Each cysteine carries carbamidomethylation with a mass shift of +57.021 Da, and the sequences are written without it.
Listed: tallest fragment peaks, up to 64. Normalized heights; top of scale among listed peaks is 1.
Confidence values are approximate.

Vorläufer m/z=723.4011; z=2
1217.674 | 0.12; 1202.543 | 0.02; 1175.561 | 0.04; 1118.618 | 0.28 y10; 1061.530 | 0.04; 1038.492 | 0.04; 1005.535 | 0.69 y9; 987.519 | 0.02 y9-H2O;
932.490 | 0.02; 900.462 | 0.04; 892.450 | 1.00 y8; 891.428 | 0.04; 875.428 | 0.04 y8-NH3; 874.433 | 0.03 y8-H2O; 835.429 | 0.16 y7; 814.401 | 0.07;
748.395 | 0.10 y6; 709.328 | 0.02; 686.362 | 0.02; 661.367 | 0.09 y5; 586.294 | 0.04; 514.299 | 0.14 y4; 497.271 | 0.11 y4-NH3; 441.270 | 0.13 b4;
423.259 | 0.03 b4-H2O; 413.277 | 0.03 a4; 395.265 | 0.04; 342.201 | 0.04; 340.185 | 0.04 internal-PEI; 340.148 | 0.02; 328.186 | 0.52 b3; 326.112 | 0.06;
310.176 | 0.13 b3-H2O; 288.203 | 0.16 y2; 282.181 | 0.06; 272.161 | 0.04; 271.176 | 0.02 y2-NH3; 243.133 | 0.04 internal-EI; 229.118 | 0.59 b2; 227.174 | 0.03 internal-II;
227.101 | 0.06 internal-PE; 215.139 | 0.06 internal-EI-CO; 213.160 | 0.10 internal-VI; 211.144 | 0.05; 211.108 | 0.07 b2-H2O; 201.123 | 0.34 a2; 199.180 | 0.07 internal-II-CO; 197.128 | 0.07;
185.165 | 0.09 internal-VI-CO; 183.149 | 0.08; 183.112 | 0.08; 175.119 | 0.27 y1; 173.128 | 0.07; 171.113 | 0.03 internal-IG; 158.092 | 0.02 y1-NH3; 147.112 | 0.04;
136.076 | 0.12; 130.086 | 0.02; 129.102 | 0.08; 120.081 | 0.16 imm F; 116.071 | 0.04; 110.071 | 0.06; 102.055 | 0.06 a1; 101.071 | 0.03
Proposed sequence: EVVIIGSSFPEIR
Certainty: firm
PTMs: none | Molecular formula: C66H108N16O20 | Theoretical neutral mass: 1444.7926 Da | Explained intensity: 79% | Bond coverage: 10 of 12 | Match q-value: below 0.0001

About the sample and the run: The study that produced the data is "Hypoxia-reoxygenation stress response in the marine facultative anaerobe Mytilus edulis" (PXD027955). Material from Mytilus edulis was analysed. Peptides were generated by digestion with trypsin. Analysis was carried out on Q Exactive.